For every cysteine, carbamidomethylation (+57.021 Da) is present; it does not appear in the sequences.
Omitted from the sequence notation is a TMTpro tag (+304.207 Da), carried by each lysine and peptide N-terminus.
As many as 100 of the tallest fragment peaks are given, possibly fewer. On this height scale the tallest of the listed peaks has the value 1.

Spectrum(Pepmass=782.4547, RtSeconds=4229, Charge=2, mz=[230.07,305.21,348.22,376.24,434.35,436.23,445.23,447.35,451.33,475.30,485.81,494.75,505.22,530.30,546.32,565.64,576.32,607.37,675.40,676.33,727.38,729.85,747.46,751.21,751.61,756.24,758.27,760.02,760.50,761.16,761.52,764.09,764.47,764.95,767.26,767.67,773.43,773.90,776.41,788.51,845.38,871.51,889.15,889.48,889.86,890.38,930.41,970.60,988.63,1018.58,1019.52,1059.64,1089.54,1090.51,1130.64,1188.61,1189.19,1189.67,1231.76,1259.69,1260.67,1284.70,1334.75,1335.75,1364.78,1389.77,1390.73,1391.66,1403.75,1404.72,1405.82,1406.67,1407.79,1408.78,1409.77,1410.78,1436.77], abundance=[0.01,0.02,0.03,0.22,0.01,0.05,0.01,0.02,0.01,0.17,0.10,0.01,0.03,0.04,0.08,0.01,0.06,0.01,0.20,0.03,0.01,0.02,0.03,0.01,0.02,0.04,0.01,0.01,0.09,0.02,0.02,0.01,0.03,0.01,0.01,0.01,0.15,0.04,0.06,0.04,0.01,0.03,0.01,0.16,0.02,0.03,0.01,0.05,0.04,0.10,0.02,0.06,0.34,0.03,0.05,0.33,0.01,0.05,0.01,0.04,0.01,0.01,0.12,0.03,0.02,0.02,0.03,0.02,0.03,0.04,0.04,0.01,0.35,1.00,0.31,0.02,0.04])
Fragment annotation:
505.22	y5
576.32	y6 +A
776.41	y8 +TV
1018.58	y10 +EL
1089.54	y11 +A
1188.61	y12 +V
376.24	b1 +A
475.30	b2 +V
546.32	b3 +A
788.51	b5 +EL
988.63	b7 +TV
1059.64	b8 +A
1130.64	b9 +A
1231.76	b10 +T
1389.77	b12 +AS
970.60	b7-H2O
1284.70	b11-H2O
348.22	a1
447.35	a2
760.50	a5
675.40	b4 or y7
889.48	y9 or b6
773.43	precursor-H2O++
1019.52	y10 isotope
1090.51	y11 isotope
Sequence: AVAELTVAATASR
Confidence in the match: 0.99
Modified residues: only the fixed ones; Chemical formula: C61[13C]7H119N17[15N]2O22; Theoretical neutral mass: 1562.8953 Da; Precursor mass error: -0.3 ppm; Share of listed intensity explained: 45%; Bond coverage: 9 of 12; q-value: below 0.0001; Protein match: Monooxygenase (KY5_6676, A0A291QJQ1); Taxon: Streptomyces formicae; Order taken from the database: E4-L5, T6-V7, A11-S12

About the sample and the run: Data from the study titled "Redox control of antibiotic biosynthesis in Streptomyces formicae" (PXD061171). The sample was taken from Streptomyces formicae. Sample details: material: whole-cell biomass; medium: SFM agar; time: 5 days growth. Proteolysis: trypsin. Precursors were fragmented using CID; instrument: Orbitrap Eclipse. MS2 resolution: low (0.5 m/z tolerance).